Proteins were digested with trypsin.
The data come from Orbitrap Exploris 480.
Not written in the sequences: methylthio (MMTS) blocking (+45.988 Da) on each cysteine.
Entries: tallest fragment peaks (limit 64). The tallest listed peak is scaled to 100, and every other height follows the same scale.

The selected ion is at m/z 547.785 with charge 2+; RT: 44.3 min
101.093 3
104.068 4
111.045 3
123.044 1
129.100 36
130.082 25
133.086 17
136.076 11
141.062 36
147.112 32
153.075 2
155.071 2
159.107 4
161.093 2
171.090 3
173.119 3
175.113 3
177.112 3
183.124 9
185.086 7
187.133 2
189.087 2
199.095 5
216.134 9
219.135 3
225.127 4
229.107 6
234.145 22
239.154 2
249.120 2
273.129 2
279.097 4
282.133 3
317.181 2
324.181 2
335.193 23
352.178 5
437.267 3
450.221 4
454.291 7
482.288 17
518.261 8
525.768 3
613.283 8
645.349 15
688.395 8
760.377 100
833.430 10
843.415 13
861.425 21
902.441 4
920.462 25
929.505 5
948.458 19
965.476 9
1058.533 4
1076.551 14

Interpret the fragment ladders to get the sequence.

The precursor m/z of 547.785 at charge 2+ translates to a neutral mass of 1093.555 Da.

From the C-terminus, the y series, with water plus one proton (19.018) as its origin:
y1 147.112: +128.094 = K
y2 234.145: +87.033 = S
y3 335.193: +101.048 = T
y4 450.221: +115.028 = D
y5 613.283: +163.062 = Y
Last y ion to whole peptide (MH+): 481.28 = an open gap

Beginning at a proton (1.007), read the b ions from the N-terminus:
b1 183.124: +182.117 = R with the terminal +26.02
b3 482.288: +299.164 = a gap (could be L/I + W, in either order)
b4 645.349: +163.061 = Y
b5 760.377: +115.028 = D
b6 861.425: +101.048 = T
b7 948.458: +87.033 = S
Beyond the last b ion, up to the whole peptide (MH+, less water): 128.09 = K

Together the steps give (+26.02)-R{299.164}YDTSK, with each open stretch written as its mass.

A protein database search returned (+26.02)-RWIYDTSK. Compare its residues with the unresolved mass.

299.164 Da is WI, whose residues add up to 299.163.
The whole peptide comes to 1093.556 Da, against 1093.555 measured.

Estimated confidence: 0.85
Peak annotations:
- 760.377: b5
- 147.112: y1
- 920.462: a7
- 335.193: y3
- 234.145: y2
- 861.425: b6
- 948.458: b7
- 482.288: b3
- 645.349: b4
- 843.415: b6-H2O
- 136.076: Y immonium
- 833.430: a6
- 216.134: y2-H2O
- 183.124: b1
- 613.283: y5
- 454.291: a3
- 352.178: b2-NH3
- 450.221: y4
- 279.097: internal-YD
- 189.087: internal-TS
- 317.181: y3-H2O
- 161.093: internal-TS-CO